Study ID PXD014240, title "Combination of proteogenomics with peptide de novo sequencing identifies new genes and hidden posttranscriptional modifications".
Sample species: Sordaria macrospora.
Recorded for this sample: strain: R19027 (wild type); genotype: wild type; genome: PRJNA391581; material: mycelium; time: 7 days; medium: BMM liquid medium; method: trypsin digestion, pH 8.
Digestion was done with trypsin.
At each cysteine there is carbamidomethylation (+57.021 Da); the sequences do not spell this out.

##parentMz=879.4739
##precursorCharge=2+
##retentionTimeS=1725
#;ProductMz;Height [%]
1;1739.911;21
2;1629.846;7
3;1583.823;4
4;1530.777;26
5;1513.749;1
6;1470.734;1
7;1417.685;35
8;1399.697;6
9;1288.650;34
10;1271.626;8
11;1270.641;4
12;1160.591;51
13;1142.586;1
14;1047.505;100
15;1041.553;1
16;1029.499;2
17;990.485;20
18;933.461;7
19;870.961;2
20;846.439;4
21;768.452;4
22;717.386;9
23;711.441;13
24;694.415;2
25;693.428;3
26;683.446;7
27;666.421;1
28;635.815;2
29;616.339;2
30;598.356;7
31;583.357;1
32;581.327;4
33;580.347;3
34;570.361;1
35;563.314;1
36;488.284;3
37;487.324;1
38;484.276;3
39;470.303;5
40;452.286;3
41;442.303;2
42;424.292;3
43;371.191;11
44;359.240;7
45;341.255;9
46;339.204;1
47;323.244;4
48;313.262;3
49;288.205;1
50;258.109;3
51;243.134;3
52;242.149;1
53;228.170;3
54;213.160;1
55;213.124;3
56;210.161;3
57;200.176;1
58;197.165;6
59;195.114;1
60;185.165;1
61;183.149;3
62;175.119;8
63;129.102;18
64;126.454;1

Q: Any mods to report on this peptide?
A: No, none.

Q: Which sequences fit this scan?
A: KVIEQLGGSETQEAIR (confidence 99%)

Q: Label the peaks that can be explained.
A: y1 (175.119), y2 (288.205), y3 (359.240), y4 (488.284), y5 (616.339), y6 (717.386), y7 (846.439), y8 (933.461), y9 (990.485), y10 (1047.505), y11 (1160.591), y12 (1288.650), y13 (1417.685), y14 (1530.777), y15 (1629.846), b2 (228.170), b3 (341.255), b4 (470.303), b5 (598.356), b6 (711.441), b7 (768.452), b10 (1041.553), b11 (1142.586), b12 (1270.641), b13 (1399.697), b14 (1470.734), b15 (1583.823), y10-H2O (1029.499), y12-NH3 (1271.626), y12-H2O++ (635.815), y14-NH3 (1513.749), b2-H2O (210.161), b3-H2O (323.244), b4-H2O (452.286), b5-H2O (580.347), b5-NH3 (581.327), b6-H2O (693.428), b6-NH3 (694.415), a2 (200.176), a3 (313.262), a4 (442.303), a5 (570.361), a6 (683.446), parent-NH3++ (870.961), int(VI-CO) (185.165), int(VI) (213.160), int(QL) (242.149), int(IE) (243.134), int(EQ) (258.109), int(IEQ) (371.191), int(IEQL) (484.276)

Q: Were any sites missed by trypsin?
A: 1 in total, after K1.